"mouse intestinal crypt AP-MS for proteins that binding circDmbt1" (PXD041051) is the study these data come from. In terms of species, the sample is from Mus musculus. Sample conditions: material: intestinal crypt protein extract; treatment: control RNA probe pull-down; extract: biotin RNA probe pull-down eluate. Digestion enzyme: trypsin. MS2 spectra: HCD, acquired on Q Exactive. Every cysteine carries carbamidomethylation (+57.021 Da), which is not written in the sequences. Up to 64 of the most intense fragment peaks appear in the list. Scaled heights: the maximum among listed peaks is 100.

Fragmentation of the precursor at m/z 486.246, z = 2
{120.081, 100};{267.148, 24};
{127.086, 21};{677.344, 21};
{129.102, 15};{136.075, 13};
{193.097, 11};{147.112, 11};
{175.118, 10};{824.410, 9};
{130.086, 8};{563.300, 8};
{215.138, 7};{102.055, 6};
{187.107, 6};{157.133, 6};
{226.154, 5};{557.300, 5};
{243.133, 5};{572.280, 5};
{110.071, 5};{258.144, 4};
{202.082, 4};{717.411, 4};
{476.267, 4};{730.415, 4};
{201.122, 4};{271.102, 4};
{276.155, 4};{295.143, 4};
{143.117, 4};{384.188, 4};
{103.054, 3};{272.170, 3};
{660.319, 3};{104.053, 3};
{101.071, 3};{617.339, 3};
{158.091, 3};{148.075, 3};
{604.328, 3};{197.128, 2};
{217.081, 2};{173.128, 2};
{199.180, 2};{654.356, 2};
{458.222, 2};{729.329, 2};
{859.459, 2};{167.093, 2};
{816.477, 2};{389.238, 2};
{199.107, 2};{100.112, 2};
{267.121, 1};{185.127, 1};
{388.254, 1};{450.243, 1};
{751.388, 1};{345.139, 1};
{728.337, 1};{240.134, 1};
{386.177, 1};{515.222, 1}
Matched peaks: y1+ = 147.11, y2+ = 276.16, y3+ = 389.24, y4+ = 476.27, y5+ = 563.30, y6+ = 677.34, y7+ = 824.41, b2+ = 295.14, y1-H2O+ = 129.10, y1-NH3+ = 130.09, y2-H2O+ = 258.14, y6-NH3+ = 660.32, a2+ = 267.15, int(SL-CO) = 173.13, int(SL) = 201.12, int(NS) = 202.08, int(LE-CO) = 215.14, int(LE) = 243.13, imm E = 102.06, imm F = 120.08
Proposed peptides:
#1 FFNSSLEK | 99%
Modifications: none
Formula: C45H66N10O14
Calculated monoisotopic mass: 970.4760 Da
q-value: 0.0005
Neutral mass: 970.477 Da